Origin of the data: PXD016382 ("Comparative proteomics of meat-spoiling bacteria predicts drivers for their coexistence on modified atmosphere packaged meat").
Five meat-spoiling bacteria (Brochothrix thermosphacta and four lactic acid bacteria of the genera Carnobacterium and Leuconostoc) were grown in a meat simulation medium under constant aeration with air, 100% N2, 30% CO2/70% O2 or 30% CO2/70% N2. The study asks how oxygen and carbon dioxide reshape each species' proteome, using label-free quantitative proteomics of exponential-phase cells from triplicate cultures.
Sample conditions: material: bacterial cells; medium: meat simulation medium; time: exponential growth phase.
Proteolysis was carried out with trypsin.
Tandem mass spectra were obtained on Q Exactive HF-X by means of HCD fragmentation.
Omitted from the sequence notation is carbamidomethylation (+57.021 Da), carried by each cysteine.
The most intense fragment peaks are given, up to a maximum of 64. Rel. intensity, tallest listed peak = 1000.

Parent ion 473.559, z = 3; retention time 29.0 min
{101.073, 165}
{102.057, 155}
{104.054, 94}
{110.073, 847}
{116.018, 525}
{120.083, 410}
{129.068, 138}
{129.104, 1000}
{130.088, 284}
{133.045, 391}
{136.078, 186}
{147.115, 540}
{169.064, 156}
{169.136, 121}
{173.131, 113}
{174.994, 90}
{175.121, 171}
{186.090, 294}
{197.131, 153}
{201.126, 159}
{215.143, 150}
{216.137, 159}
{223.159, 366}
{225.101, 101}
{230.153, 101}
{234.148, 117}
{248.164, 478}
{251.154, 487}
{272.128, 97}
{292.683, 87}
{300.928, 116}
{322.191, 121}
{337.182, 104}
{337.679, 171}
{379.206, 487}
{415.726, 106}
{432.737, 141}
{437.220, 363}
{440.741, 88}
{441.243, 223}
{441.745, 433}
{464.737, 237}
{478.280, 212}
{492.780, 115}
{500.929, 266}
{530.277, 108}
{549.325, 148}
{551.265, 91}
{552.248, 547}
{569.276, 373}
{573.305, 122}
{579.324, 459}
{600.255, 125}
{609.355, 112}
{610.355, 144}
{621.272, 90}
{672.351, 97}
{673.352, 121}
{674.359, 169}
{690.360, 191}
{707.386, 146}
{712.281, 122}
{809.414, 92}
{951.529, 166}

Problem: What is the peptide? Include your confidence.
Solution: HIADDCQTVMTK
P(correct): 0.99

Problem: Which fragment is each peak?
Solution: 129.104 [y1-H2O] | 110.073 [Imm-H] | 552.248 [b5] | 147.115 [y1] | 251.154 [b2] | 379.206 [y3] | 248.164 [y2] | 579.324 [y5] | 133.045 [Imm-C(cam)] | 223.159 [a2] | 437.220 [b4] | 130.088 [y1-NH3] | 478.280 [y4] | 690.360 [y6-NH3] | 101.073 [Imm-Q] | 707.386 [y6] | 712.281 [b6] | 322.191 [b3] | 230.153 [y2-H2O] | 104.054 [Imm-M]

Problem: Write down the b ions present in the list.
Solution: b2, b3, b4, b5 and b6.

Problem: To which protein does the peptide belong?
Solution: 2-C-methyl-D-erythritol 2,4-cyclodiphosphate synthase (ispF, A0A2R7ZRC9, Carnobacterium divergens), residues 116 to 127.

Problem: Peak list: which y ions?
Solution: y1, y2, y3, y4, y5 and y6.

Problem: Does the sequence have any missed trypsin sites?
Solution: None were missed.